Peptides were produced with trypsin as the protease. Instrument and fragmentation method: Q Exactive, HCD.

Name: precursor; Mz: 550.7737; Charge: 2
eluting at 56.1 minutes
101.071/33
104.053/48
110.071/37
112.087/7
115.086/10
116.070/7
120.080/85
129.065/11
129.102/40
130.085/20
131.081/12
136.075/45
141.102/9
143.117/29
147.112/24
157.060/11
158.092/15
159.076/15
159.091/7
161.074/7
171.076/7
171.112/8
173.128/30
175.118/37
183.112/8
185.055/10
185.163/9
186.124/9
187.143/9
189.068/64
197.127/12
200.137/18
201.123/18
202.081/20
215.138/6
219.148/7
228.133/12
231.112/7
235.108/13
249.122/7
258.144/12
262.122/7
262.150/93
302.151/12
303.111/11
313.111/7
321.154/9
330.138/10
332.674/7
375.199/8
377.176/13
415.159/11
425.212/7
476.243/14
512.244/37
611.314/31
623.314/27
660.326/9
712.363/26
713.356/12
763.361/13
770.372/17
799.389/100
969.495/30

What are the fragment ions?
imm(M): 104.053
imm(R-NH3): 112.087
imm(Y): 136.075
y1-NH3: 158.092
a2: 161.074
y1: 175.118
b2: 189.068
int. GIS: 258.144
b3: 302.151
y2-NH3: 321.154
y3: 425.212
y9-H2O^2+: 476.243
y4: 512.244
y5: 611.314
y6: 712.363
b8: 763.361
y7: 799.389
y9: 969.495

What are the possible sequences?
{"MGISTVSSYR": 0.99}

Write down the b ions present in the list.
b2, b3 and b8.